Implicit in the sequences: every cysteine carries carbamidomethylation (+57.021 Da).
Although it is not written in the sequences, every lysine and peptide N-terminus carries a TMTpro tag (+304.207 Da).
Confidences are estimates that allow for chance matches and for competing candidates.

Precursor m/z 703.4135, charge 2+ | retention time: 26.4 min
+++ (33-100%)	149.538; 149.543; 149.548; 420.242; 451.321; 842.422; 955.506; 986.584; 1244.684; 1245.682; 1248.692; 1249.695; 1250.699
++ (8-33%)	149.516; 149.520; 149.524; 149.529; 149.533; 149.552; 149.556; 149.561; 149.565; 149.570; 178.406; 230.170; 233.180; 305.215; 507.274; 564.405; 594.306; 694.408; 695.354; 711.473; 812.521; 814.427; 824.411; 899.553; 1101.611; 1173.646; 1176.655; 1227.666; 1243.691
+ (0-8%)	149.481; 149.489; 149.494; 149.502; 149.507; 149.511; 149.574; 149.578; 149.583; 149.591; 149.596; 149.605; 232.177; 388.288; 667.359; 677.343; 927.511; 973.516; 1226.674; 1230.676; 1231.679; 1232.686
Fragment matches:
y1 451.321
y2 564.405
y3 711.473
y4 812.521
y5 899.553
y6 986.584
b1 420.242
b2 507.274
b3 594.306
b4 695.354
b5 842.422
b6 955.506
b4-H2O 677.343
b5-H2O 824.411
a4 667.359
a5 814.427
a6 927.511
precursor-H2O 2+ 694.408
cleaved tag 305.215
Top hit: DSSTFLK (prob. 0.99)
Formula: C51[13C]14H106N10[15N]4O19; Calculated monoisotopic mass: 1404.8110 Da; Precursor error: +1.0 ppm; Matched intensity: 30%; Backbone bonds with an ion: 6 of 6; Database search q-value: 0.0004; From protein: N(6)-adenosine-methyltransferase non-catalytic subunit METTL14 (METTL14, Q9HCE5); Taxon: Homo sapiens; Observed mass: 1404.812 Da; Order not fixed by the main ion series: none

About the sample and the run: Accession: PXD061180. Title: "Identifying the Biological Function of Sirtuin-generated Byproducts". The sample was taken from Homo sapiens. Experimental condition: strain: HCT116; material: cell lysate; extract: soluble fraction after 48-58 °C heat gradient; multiplexed treatments: water control, O-acetyl-ADP-ribose, ADP-ribose, nicotinamide, NAD, AMP (1 mM each). The enzyme used for digestion was trypsin. Setup: Orbitrap Fusion Lumos, HCD.